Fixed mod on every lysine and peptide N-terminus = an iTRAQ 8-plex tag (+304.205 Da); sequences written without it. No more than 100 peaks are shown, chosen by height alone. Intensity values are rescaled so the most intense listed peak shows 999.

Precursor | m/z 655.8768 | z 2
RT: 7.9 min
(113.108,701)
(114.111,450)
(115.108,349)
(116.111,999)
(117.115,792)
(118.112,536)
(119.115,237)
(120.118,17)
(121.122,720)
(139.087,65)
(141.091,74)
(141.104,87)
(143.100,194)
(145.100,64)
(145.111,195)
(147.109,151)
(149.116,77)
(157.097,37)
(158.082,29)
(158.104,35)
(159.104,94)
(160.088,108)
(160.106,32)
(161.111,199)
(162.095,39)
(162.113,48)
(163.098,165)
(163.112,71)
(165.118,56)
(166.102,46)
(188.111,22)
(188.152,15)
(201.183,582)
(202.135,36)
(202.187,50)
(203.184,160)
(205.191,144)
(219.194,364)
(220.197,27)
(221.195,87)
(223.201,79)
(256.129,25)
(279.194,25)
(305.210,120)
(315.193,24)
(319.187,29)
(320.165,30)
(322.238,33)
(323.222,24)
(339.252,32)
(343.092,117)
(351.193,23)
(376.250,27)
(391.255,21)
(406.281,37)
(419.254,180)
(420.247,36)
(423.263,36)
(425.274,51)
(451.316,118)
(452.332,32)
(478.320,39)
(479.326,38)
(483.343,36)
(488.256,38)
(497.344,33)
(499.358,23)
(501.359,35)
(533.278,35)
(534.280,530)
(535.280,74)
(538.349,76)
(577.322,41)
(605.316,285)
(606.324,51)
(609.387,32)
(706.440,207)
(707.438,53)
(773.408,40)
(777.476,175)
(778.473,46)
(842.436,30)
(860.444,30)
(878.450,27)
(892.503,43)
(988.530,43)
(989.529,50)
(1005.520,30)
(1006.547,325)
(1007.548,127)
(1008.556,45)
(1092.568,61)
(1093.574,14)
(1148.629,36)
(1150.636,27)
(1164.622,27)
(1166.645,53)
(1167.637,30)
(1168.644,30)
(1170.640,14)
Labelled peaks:
- 451.316: y1
- 538.349: y2
- 609.387: y3
- 706.440: y4
- 777.476: y5
- 892.503: y6
- 419.254: b1
- 534.280: b2
- 605.316: b3
- 773.408: b5
- 860.444: b6
- 842.436: b6-H2O
- 391.255: a1
- 577.322: a3
- 256.129: internal PAS
- 305.210: whole tag
- 113.108: reporter ion
- 114.111: reporter ion
- 115.108: reporter ion
- 116.111: reporter ion
- 117.115: reporter ion
- 118.112: reporter ion
- 119.115: reporter ion
- 120.118: reporter ion
- 121.122: reporter ion
- 535.280: b2 M+1
- 606.324: b3 M+1
- 707.438: y4 M+1
- 778.473: y5 M+1
Top hit: NDAPASK (secure, 99%)
PTMs: only the fixed ones; Mass error: -4.6 ppm; Neutral mass: 1309.739 Da; Order not fixed by the main ion series: none

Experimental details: Source species: Acanthochromis polyacanthus. Sample conditions: material: whole brain; time: juvenile, 5 weeks old; extract: protein, tryptic peptides, SCX fractionated; mixed channels: control and elevated CO2 (short-term, long-term, inter-generational) for sensitive and tolerant parental phenotypes. enzyme=trypsin. Which instrument? Q Exactive HF.